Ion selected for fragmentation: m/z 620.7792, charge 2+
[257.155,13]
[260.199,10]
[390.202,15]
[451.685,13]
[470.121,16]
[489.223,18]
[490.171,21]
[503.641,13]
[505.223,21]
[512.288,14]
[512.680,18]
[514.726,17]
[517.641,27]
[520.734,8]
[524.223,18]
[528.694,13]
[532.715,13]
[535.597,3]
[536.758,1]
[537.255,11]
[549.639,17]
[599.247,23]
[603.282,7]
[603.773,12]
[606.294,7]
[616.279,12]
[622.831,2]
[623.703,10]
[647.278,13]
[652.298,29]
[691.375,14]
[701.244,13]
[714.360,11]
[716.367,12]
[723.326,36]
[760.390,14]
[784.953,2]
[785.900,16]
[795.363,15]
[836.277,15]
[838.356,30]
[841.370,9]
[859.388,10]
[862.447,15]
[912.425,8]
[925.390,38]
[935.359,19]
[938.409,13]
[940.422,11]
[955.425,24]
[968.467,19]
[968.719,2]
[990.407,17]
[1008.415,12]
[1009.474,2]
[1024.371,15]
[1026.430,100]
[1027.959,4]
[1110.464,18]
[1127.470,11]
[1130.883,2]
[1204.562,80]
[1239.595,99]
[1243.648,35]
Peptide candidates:
  LTTSDADFDQK: almost certain, 98%
Calculated mass: 1239.5619 Da
Intensity explained: 25%
Backbone bonds with an ion: 7 of 10
Measured neutral mass: 1239.544 Da
Order not fixed by the main ion series: D7-F8, D9-K11
Fragment assignments:
| m/z | ion |
|---|---|
| 390.202 | y(3) |
| 652.298 | y(5) |
| 723.326 | y(6) |
| 838.356 | y(7) |
| 925.390 | y(8) |
| 1008.415 | y(9)-H2O |
| 1026.430 | y(9) |
| 1110.464 | y(10)-NH3 |
| 1127.470 | y(10) |

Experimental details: The protease used was trypsin. Acquisition instrument: timsTOF Pro.